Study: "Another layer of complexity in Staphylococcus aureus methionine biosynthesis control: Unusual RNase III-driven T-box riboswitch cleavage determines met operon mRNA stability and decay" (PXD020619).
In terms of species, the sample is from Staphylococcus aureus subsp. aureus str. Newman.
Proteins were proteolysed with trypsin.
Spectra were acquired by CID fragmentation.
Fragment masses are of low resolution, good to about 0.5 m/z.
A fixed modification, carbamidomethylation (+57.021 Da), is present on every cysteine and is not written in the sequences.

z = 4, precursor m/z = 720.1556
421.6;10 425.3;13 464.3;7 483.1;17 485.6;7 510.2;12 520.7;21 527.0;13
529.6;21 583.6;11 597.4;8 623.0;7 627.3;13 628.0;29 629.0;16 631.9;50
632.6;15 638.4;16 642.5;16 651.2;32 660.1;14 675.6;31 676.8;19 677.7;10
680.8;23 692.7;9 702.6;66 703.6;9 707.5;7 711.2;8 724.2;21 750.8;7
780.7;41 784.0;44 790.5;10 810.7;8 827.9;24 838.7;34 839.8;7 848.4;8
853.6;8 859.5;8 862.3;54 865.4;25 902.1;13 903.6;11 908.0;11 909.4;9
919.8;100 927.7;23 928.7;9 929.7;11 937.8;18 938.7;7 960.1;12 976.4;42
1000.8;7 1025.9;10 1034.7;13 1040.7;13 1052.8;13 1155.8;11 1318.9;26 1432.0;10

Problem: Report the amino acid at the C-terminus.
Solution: Arginine (R)

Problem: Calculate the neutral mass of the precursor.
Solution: Take the m/z, subtract 1.00728, multiply what remains by 4, and you get 2876.593 Da.

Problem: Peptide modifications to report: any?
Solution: Yes. Modification(s): a heavy SILAC label on K20 and a heavy SILAC label on R26.

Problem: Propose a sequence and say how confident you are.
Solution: GVQLMLDAVIDYLPSPLDVK[Label:13C(6)15N(2)]PIIGHR[Label:13C(6)15N(4)]
Match confidence: very strong, 99%

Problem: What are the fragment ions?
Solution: 919.8 (y16++ or y8-H2O+) | 702.6 (y6+) | 862.3 (y15++) | 784.0 (y21+++) | 976.4 (y17++) | 780.7 (y14++) | 838.7 (y7+) | 651.2 (y17+++) | 675.6 (y12++) | 1318.9 (b12+) | 865.4 (y23+++) | 827.9 (y22+++) | 927.7 (b9+) | 529.6 (b5+) | 724.2 (y13++) | 937.8 (y8+) | 483.1 (y13+++) | 642.5 (b6+) | 1052.8 (y9+) | 1040.7 (b10+) | 527.0 (y9++) | 583.6 (y10++) | 908.0 (y24+++) | 1155.8 (b11+) | 1025.9 (y18++) | 1432.0 (b13+) | 703.6 (y6+ M+1) | 928.7 (b9+ M+1) | 938.7 (y8+ M+1) | 839.8 (y7+ M+1) | 707.5 (b13-H2O++)

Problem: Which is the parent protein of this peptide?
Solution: Elongation factor G (fusA, A6QEJ9), residues 266 to 291.

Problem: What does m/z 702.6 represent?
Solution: The peak at m/z 702.6 belongs to y6+, i.e. the last 6 residues (PIIGHR), charge 1+.